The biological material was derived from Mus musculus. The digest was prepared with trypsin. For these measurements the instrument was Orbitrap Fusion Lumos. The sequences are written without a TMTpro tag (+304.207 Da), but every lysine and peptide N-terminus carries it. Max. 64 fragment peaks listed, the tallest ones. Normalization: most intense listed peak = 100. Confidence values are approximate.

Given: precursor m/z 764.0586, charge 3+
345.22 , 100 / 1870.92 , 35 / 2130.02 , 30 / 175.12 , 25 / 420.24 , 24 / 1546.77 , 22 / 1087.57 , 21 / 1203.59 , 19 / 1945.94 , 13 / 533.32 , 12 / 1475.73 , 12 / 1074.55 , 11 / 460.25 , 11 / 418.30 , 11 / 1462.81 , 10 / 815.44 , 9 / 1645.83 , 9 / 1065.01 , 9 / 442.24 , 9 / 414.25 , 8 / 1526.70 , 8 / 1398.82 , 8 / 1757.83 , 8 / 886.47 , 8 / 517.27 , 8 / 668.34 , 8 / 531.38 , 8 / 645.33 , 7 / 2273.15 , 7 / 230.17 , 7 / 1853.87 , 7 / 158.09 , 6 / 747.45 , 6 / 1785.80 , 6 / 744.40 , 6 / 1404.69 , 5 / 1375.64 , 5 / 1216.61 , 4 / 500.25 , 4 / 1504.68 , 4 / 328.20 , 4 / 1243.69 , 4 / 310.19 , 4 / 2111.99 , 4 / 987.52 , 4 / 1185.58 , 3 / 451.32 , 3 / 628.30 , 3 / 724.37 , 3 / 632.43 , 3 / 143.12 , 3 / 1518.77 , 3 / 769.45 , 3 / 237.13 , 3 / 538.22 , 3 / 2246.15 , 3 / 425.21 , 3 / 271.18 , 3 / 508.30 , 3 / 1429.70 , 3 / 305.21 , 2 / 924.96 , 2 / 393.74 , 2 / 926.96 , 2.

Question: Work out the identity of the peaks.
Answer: 175.12 y1, 345.22 y3, 460.25 y4, 517.27 y5, 645.33 y6, 744.40 y7, 815.44 y8, 886.47 y9, 987.52 y10, 1074.55 y11, 1203.59 y12, 1375.64 y14, 1504.68 y15, 1757.83 y17, 1870.92 y18, 420.24 b1, 533.32 b2, 393.74 b4 2+, 1087.57 b7, 1216.61 b8, 1404.69 b10, 1475.73 b11, 1546.77 b12, 1645.83 b13, 1945.94 b16, 158.09 y1-NH3, 271.18 y2-NH3, 328.20 y3-NH3, 442.24 y4-H2O, 500.25 y5-NH3, 628.30 y6-NH3, 1185.58 y12-H2O, 926.96 y18-H2O 2+, 769.45 b4-NH3, 1518.77 a12, 305.21 cleaved tag

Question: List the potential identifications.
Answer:
1. DLPREGDESTAAVQGN[+0.9840]GLR 0.99

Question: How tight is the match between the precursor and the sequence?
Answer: The m/z calculates to 764.0580, so the error is +0.8 ppm.